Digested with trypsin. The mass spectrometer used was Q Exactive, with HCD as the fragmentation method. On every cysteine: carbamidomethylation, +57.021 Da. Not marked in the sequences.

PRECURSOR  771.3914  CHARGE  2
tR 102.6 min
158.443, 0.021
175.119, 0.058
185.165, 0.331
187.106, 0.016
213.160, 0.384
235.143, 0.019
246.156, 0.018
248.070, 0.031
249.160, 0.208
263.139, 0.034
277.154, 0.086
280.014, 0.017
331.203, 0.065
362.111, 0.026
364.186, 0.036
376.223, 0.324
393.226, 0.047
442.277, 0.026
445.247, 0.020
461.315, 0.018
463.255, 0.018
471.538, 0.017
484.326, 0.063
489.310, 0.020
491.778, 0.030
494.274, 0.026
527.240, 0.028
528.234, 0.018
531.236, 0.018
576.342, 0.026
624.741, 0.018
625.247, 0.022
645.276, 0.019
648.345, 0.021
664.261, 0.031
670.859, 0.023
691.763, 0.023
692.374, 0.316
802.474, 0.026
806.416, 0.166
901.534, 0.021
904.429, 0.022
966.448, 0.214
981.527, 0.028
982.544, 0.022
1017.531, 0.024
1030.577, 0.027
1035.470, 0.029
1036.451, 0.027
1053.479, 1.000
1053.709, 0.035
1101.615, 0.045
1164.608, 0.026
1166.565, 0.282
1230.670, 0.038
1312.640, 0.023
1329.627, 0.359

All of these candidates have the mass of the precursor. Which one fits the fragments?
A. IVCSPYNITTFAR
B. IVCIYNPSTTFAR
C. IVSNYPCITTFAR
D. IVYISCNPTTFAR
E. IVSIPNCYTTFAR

(D)
b and y ion matches: 6 for A, 6 for B, 6 for C, 15 for D and 6 for E.

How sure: 99%
Peak identities: 175.119 y1; 185.165 a2; 213.160 b2; 235.143 int(VY-CO); 246.156 y2; 248.070 int(SC); 249.160 int(YI-CO); 263.139 int(VY); 277.154 int(YI); 362.111 int(SCN); 364.186 int(YIS); 376.223 b3; 393.226 y3; 461.315 a4; 463.255 int(VYIS); 489.310 b4; 494.274 y4; 527.240 y9++; 576.342 b5; 692.374 y6; 806.416 y7; 966.448 y8; 1035.470 y9-H2O; 1036.451 y9-NH3; 1053.479 y9; 1166.565 y10; 1329.627 y11